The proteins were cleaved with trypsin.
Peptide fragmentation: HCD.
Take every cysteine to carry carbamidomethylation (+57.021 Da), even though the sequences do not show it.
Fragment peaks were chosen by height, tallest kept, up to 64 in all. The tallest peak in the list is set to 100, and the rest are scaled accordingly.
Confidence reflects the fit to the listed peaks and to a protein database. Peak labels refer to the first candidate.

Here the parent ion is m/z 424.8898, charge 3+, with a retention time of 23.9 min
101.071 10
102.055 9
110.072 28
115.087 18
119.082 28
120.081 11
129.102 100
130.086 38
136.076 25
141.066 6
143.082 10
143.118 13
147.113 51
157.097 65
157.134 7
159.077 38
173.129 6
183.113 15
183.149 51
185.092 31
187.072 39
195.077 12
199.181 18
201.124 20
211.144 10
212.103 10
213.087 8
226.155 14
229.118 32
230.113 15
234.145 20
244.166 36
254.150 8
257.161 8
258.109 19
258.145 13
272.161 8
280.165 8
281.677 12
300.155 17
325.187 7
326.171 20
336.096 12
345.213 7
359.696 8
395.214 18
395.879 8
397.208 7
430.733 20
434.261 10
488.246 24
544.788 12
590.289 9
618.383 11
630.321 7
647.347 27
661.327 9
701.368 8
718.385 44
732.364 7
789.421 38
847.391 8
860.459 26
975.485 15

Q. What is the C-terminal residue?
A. K, that is, lysine.

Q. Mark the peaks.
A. y1 = 147.113; y5 = 647.347; y6 = 718.385; y6++ = 359.696; y7 = 789.421; y7++ = 395.214; y8 = 860.459; y8++ = 430.733; y9 = 975.485; y9++ = 488.246; y10++ = 544.788; y11+++ = 395.879; b2 = 185.092; y1-H2O = 129.102; y1-NH3 = 130.086; y2-H2O = 257.161; y2-NH3 = 258.145; y5-NH3 = 630.321; b3-H2O = 280.165; a2 = 157.097; int. AAS-H2O = 212.103; int. AAS = 230.113; int. DAA = 258.109; int. LDA = 300.155; int. PLD = 326.171; int. PLDA = 397.208; immonium Q = 101.071; immonium E = 102.055

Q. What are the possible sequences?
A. SPLDAAASREQK (prob. 99%)